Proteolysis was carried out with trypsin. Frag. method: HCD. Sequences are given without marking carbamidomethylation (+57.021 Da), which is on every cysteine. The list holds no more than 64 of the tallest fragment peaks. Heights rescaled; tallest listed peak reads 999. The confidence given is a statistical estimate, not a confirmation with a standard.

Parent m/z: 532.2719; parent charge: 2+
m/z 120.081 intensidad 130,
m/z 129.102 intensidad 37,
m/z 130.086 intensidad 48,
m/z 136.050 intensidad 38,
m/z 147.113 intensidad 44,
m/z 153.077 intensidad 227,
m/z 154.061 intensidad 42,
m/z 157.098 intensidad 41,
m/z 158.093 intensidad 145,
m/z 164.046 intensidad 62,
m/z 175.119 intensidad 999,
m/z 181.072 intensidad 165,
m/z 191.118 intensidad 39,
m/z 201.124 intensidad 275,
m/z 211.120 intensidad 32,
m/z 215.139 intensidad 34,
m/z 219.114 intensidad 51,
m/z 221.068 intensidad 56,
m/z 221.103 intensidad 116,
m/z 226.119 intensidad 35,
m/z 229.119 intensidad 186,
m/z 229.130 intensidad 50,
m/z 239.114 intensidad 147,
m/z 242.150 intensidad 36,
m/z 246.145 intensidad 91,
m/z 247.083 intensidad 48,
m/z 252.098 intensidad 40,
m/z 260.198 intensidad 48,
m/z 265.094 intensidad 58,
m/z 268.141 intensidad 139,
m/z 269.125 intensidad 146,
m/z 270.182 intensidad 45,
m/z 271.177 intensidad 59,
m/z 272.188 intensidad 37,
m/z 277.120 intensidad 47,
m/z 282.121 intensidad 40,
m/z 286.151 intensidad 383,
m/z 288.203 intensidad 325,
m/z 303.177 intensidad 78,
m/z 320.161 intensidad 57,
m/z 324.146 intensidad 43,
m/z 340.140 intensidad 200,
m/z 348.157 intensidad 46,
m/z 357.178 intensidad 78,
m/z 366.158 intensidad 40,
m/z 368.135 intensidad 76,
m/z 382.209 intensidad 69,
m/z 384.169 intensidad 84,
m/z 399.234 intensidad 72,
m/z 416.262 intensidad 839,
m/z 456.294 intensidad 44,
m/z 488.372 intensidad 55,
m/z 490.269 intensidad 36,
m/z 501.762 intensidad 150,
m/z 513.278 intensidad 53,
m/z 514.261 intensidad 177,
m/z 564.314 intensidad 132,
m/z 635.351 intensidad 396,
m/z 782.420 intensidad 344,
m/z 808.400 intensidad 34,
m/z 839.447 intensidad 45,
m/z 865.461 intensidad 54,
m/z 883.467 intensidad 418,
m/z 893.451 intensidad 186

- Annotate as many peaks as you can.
  120.081 imm. F | 153.077 a1 | 158.093 y1-NH3 | 175.119 y1 | 181.072 b1 | 191.118 int(FA-CO) | 219.114 int(FA) | 271.177 y2-NH3 | 277.120 int(FE) | 282.121 b2 | 288.203 y2 | 320.161 int(TFA) | 324.146 b5^2 | 348.157 int(AFE) | 399.234 y3-H2O | 564.314 y4 | 635.351 y5 | 782.420 y6 | 865.461 y7-H2O | 883.467 y7

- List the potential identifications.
  (+43.01)-HTFAFELR (confidence 99%)

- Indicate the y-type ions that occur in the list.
  y1, y2, y4, y5, y6 and y7.

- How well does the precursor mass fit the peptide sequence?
  By calculation the m/z is 532.2696, which means an error of +4.3 ppm.

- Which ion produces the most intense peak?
  At m/z 175.119: y1, corresponding to the last residue (R), charge 1+.